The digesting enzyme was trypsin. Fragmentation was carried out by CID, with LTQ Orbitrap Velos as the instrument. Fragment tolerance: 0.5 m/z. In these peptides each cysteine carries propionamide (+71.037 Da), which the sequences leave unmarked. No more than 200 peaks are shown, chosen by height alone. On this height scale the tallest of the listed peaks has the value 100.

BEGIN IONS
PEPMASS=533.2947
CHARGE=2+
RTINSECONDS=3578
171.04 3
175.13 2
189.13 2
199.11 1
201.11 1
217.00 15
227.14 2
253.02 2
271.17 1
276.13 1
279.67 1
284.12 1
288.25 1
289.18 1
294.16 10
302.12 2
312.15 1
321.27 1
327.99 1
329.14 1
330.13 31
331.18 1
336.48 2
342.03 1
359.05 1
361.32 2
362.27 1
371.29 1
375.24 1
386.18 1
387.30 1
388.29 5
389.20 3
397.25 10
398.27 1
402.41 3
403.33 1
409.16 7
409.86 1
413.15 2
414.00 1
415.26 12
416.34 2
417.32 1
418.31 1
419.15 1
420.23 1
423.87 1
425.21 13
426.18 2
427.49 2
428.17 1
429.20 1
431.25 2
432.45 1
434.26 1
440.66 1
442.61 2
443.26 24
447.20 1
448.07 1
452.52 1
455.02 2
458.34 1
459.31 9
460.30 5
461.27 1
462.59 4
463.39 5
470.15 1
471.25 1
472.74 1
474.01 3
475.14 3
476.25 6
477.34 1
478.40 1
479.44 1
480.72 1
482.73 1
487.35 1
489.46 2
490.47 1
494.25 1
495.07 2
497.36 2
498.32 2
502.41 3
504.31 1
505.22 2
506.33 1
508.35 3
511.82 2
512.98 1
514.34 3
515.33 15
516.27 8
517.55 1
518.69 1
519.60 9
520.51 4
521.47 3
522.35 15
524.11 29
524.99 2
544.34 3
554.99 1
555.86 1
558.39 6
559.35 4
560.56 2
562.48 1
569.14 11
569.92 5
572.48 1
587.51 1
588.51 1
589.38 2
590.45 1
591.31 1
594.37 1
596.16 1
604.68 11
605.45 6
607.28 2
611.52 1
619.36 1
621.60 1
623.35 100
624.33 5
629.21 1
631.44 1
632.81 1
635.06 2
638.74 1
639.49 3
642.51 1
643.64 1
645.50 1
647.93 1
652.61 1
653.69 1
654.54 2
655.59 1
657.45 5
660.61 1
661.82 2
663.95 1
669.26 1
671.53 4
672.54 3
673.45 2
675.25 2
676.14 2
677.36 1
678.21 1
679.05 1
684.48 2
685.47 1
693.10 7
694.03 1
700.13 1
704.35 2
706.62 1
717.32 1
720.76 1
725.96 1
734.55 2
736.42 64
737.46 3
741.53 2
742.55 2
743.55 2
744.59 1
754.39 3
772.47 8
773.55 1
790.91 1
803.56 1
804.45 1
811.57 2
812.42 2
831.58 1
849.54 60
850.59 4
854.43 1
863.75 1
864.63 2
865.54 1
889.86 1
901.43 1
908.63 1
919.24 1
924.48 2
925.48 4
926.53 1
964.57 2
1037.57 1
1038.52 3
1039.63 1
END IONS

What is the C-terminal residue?
Lysine (K)

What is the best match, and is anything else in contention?
TDLITLDFK, probability 99%

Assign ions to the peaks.
294.16 [y2]; 409.16 [y3]; 522.35 [y4]; 623.35 [y5]; 736.42 [y6]; 849.54 [y7]; 964.57 [y8]; 217.00 [b2]; 330.13 [b3]; 443.26 [b4]; 544.34 [b5]; 657.45 [b6]; 772.47 [b7]; 505.22 [y4-NH3]; 754.39 [b7-H2O]; 189.13 [a2]; 415.26 [a4]; 425.21 [b4-H2O or y7++]; 524.11 [precursor-H2O++]; 506.33 [y4-NH3 M+1]; 624.33 [y5 M+1]; 737.46 [y6 M+1]; 773.55 [b7 M+1]; 850.59 [y7 M+1]

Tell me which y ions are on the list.
y2, y3, y4, y5, y6, y7 and y8.

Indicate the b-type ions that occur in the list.
b2, b3, b4, b5, b6 and b7.